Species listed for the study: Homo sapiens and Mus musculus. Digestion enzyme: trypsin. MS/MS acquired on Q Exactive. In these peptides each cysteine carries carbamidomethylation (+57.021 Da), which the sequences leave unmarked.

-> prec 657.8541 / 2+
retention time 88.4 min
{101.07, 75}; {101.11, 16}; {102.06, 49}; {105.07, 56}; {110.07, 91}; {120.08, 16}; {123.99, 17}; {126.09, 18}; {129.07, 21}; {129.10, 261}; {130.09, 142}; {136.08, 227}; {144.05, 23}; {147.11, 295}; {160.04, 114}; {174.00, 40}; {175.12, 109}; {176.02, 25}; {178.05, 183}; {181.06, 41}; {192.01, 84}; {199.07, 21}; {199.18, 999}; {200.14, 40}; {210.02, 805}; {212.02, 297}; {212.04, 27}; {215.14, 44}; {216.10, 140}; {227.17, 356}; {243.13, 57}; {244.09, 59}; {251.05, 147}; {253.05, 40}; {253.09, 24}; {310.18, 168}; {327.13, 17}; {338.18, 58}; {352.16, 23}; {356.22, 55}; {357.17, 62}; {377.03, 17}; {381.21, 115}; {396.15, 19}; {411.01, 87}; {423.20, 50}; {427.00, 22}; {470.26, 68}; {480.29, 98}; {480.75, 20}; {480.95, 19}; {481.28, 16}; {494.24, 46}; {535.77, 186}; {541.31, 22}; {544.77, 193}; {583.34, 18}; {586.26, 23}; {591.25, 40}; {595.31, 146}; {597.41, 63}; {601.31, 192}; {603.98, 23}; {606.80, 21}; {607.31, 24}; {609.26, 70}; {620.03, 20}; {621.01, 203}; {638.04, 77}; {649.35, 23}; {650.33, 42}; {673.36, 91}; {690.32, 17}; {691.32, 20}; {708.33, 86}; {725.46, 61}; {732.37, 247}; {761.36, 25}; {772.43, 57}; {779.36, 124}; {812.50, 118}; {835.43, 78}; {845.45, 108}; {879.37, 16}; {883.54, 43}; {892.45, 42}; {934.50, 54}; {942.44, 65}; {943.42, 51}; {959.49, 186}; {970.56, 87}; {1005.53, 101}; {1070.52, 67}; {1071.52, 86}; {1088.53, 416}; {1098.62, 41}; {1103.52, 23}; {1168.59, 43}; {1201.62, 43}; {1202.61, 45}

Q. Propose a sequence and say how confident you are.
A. IIENLHDVAYK, 0.99

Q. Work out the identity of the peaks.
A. 101.11 [imm. K] | 102.06 [imm. E] | 110.07 [imm. H] | 129.10 [y1-H2O+] | 130.09 [y1-NH3+] | 136.08 [imm. Y] | 147.11 [y1+] | 199.18 [a2+] | 215.14 [internal IE-CO] | 216.10 [internal EN-CO] | 227.17 [b2+] | 243.13 [internal IE] | 244.09 [internal EN] | 253.09 [internal HD] | 310.18 [y2+] | 352.16 [internal HDV] | 356.22 [b3+] | 357.17 [internal IEN] | 381.21 [y3+] | 423.20 [internal HDVA] | 470.26 [b4+] | 494.24 [internal ENLH] | 535.77 [y9-H2O++] | 544.77 [y9++] | 583.34 [b5+] | 595.31 [y5+] | 601.31 [y10++] | 649.35 [parent-NH3++] | 732.37 [y6+] | 835.43 [b7+] | 845.45 [y7+] | 934.50 [b8+] | 959.49 [y8+] | 1005.53 [b9+] | 1070.52 [y9-H2O+] | 1071.52 [y9-H2O+ 13C] | 1088.53 [y9+] | 1201.62 [y10+]